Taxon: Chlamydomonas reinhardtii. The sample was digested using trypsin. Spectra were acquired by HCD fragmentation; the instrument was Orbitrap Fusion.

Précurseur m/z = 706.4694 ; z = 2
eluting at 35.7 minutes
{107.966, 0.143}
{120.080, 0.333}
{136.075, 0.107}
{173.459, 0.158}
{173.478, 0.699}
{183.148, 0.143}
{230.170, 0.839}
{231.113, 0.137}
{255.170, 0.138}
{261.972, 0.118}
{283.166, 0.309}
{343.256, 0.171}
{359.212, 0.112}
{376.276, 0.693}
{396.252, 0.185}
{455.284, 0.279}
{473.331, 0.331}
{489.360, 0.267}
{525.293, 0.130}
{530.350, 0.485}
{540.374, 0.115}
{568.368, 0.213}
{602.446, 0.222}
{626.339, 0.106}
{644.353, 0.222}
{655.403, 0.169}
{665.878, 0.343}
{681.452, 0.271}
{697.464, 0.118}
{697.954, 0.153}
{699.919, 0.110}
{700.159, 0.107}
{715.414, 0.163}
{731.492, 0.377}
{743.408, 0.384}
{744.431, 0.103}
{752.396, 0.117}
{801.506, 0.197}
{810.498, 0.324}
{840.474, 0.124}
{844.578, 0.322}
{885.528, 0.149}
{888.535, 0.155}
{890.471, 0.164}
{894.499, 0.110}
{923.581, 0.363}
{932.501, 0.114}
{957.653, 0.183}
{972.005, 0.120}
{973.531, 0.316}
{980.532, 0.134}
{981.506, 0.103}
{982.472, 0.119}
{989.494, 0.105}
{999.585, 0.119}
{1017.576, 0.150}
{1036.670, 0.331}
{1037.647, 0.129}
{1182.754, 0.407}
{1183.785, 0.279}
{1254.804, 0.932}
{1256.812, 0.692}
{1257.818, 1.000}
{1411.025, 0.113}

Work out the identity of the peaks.
230.170  whole tag
376.276  y1
455.284  b2
489.360  y2
540.374  a3
568.368  b3
602.446  y3
681.452  b4
697.464  prec-H2O 2+
697.954  prec-NH3 2+
731.492  y4
810.498  b5
844.578  y5
923.581  b6
957.653  y6
1036.670  b7

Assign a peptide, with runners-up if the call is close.
1. (tmt)-PQLLELLK(tmt), probability 0.99

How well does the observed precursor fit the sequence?
m/z calculated: 706.4681. Resulting error: +1.9 ppm.

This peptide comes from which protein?
Calcium-transporting ATPase (CHLRE_02g145100v5, A0A2K3E3U6), residues 412 to 419.